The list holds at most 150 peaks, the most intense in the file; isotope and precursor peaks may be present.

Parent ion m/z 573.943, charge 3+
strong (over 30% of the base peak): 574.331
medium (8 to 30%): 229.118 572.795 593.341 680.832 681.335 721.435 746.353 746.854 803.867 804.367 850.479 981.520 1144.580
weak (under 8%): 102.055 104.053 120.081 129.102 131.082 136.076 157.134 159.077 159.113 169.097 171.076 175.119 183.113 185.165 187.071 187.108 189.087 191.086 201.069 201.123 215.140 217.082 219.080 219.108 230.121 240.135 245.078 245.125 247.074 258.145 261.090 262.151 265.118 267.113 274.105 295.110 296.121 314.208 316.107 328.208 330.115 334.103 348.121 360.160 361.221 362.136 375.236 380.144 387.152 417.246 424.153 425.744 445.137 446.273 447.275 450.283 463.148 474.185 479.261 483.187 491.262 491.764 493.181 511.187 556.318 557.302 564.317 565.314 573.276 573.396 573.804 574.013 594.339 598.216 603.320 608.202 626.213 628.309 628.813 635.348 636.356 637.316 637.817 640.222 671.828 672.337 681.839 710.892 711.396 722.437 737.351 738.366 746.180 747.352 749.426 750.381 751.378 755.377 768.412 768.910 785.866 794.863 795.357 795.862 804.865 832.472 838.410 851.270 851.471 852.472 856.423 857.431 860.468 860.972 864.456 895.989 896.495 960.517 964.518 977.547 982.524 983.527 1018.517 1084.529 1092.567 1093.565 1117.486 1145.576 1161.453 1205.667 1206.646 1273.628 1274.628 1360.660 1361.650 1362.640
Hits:
  IDMSEYMEKFAISR (confidence 0.99)
PTMs: none; Chemical formula: C75H118N18O24S2; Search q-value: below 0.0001; Precursor neutral mass: 1718.807 Da; Residues the ladder does not order: none
Ion assignments: y13²⁺ 803.867 | y12²⁺ 746.353 | y11²⁺ 680.832 | y13²⁺ isotope 804.367 | y8 981.520 | y7 850.479 | y5 593.341 | y12²⁺ isotope 746.854 | y6 721.435 | b2 229.118 | y9 1144.580 | y11²⁺ isotope 681.335 | a2 201.123 | y4 446.273 | MS internal 219.080 | imm M 104.053 | y10²⁺ 637.316 | y13²⁺ 2nd isotope 804.865 | y8 isotope 982.524 | y1 175.119 | y11 1360.660 | SEY internal 380.144 | SE internal 217.082 | y9 isotope 1145.576 | DM internal 247.074 | y10-H2O²⁺ 628.309 | y13-H2O²⁺ 794.863 | y2 262.151 | y5 isotope 594.339 | y3 375.236 | y12²⁺ 2nd isotope 747.352 | imm Y 136.076 | y10²⁺ isotope 637.817 | y10 1273.628 | MSE internal 348.121 | DMSE internal 463.148 | MSE-H2O internal 330.115 | ME internal 261.090 | imm F 120.081 | y11²⁺ 2nd isotope 681.839 | y8²⁺ 491.262 | y11-H2O²⁺ 671.828 | y12-H2O²⁺ 737.351 | y6 isotope 722.437 | y10-H2O²⁺ isotope 628.813 | EK-H2O internal 240.135 | b3 360.160 | MSEY internal 511.187 | y4 isotope 447.275 | EYM internal 424.153 | y8²⁺ isotope 491.764 | y8 2nd isotope 983.527 | imm E 102.055 | MS-H2O internal 201.069 | SE-CO internal 189.087 | MS-CO internal 191.086 | b2 isotope 230.121 | y10 isotope 1274.628 | y6²⁺ 361.221 | EK internal 258.145 | YM internal 295.110 | y7-H2O 832.472 | y2-NH3 245.125 | SEY-H2O internal 362.136 | y7²⁺ 425.744

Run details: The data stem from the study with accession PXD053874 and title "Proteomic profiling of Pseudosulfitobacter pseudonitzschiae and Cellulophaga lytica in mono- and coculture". Organisms in this study: Cellulophaga lytica and Pseudosulfitobacter pseudonitzschiae. The peptides come from proteins digested with trypsin. Instrument: Orbitrap Exploris 480; fragmentation: HCD.